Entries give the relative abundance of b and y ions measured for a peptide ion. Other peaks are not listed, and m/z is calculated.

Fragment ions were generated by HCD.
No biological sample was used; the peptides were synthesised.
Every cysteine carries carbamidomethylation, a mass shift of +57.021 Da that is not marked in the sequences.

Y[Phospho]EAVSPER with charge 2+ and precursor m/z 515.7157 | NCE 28
[175.119 10] (y1) | [373.080 56] (b2)
[401.214 27] (y3) | [444.117 34] (b3)
[488.246 100] (y4) | [543.185 2] (b4)
[587.315 39] (y5) | [630.217 1] (b5)
[658.352 74] (y6) | [787.394 7] (y7)

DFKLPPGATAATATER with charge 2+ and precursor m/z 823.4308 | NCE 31
[175.119 2] (y1) | [263.103 3] (b2)
[391.198 8] (b3) | [504.282 38] (b4)
[523.267 7] (y11++) | [571.794 63] (y12++)
[601.334 2] (b5) | [648.331 1] (y6)
[820.416 4] (y8) | [948.474 5] (y10)
[1045.527 16] (y11) | [1142.580 100] (y12)
[1255.664 10] (y13)

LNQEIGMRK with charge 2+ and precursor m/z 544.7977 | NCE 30
[147.113 49] (y1) | [228.134 63] (b2)
[303.214 10] (y2) | [356.193 24] (b3)
[431.234 37] (y7++) | [434.254 4] (y3)
[485.235 33] (b4) | [488.256 100] (y8++)
[491.276 90] (y4) | [604.360 94] (y5)
[733.403 94] (y6) | [786.381 4] (b7)
[861.461 94] (y7) | [942.483 10] (b8)
[975.504 25] (y8)

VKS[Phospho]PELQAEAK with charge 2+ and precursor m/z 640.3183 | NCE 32
[147.113 11] (y1) | [218.150 23] (y2)
[228.171 65] (b2) | [347.193 5] (y3)
[395.169 8] (b3) | [418.230 16] (y4)
[443.237 5] (y8++) | [546.288 11] (y5)
[590.784 24] (y10++) | [621.264 3] (b5)
[659.372 18] (y6) | [734.348 2] (b6)
[788.415 6] (y7) | [885.468 100] (y8)
[933.444 2] (b8) | [1052.466 22] (y9)
[1062.487 4] (b9) | [1133.524 1] (b10)
[1180.561 1] (y10)

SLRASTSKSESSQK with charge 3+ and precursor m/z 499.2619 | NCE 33
[147.113 41] (y1) | [201.123 6] (b2)
[258.150 9] (b5++) | [275.171 6] (y2)
[333.159 3] (y6++) | [357.224 9] (b3)
[362.203 6] (y3) | [397.206 12] (y7++)
[416.238 6] (b8++) | [428.262 6] (b4)
[440.722 6] (y8++) | [449.235 29] (y4)
[459.754 18] (b9++) | [515.294 12] (b5)
[524.275 12] (b10++) | [567.791 6] (b11++)
[578.278 26] (y5) | [611.307 9] (b12++)
[616.341 38] (b6) | [665.310 100] (y6)
[703.373 71] (b7) | [793.405 9] (y7)
[831.468 12] (b8) | [880.437 6] (y8)

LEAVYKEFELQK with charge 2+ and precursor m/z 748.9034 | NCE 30
[147.113 25] (y1) | [243.134 78] (b2)
[275.171 17] (y2) | [314.171 100] (b3)
[388.255 19] (y3) | [413.239 25] (b4)
[461.256 4] (y7++) | [517.298 8] (y4)
[542.787 18] (y8++) | [555.279 3] (b9++)
[576.303 8] (b5) | [592.322 18] (y9++)
[627.840 74] (y10++) | [664.366 17] (y5)
[692.361 32] (y11++) | [704.398 3] (b6)
[793.409 39] (y6) | [833.440 9] (b7)
[921.504 47] (y7) | [980.509 10] (b8)
[1084.567 95] (y8) | [1109.551 23] (b9)
[1183.636 22] (y9) | [1222.635 14] (b10)
[1254.673 32] (y10) | [1350.694 6] (b11)
[1383.715 4] (y11)

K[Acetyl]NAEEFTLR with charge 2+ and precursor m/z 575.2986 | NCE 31
[175.119 11] (y1) | [285.156 37] (b2)
[288.203 6] (y2) | [356.193 18] (b3)
[389.251 12] (y3) | [485.235 3] (b4)
[536.319 23] (y4) | [665.362 35] (y5)
[794.404 41] (y6) | [865.441 100] (y7)
[979.484 56] (y8)

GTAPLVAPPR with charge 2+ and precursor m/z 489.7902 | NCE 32
[159.076 3] (b2) | [175.119 7] (y1)
[230.114 2] (b3) | [272.172 2] (y2)
[327.166 3] (b4) | [369.224 42] (y3)
[375.237 47] (y7++) | [410.756 3] (y8++)
[440.262 74] (y4) | [539.330 100] (y5)
[652.414 39] (y6) | [749.467 59] (y7)
[820.504 6] (y8)

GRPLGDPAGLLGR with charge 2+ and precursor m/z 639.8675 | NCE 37
[175.119 17] (y1) | [214.130 23] (b2)
[232.140 3] (y2) | [345.224 2] (y3)
[347.188 1] (b7++) | [411.217 3] (b9++)
[467.759 2] (b10++) | [515.330 2] (y5)
[533.306 6] (y11++) | [596.315 62] (b6)
[683.420 100] (y7) | [764.405 2] (b8)
[798.447 2] (y8) | [821.426 11] (b9)
[855.468 10] (y9) | [934.510 6] (b10)
[968.552 3] (y10) | [1065.605 24] (y11)
[1104.616 2] (b12)

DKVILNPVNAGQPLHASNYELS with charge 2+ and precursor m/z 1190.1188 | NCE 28
[244.129 32] (b2) | [343.198 56] (b3)
[456.282 80] (b4) | [569.366 80] (b5)
[683.409 56] (b6) | [712.315 4] (y6)
[780.461 12] (b7) | [783.352 12] (y7)
[798.946 12] (b15++) | [834.465 16] (b16++)
[848.918 12] (y16++) | [877.981 12] (b17++)
[879.530 32] (b8) | [920.411 40] (y8)
[935.003 28] (b18++) | [993.573 16] (b9)
[1016.534 32] (b19++) | [1019.024 8] (y19++)
[1064.610 24] (b10) | [1068.558 4] (y20++)
[1081.055 88] (b20++) | [1121.631 8] (b11)
[1130.548 88] (y10) | [1132.605 20] (y21++)
[1137.598 100] (b21++) | [1249.690 36] (b12)
[1315.628 24] (y12) | [1386.665 8] (y13)
[1459.827 4] (b14) | [1500.708 8] (y14)
[1696.829 8] (y16)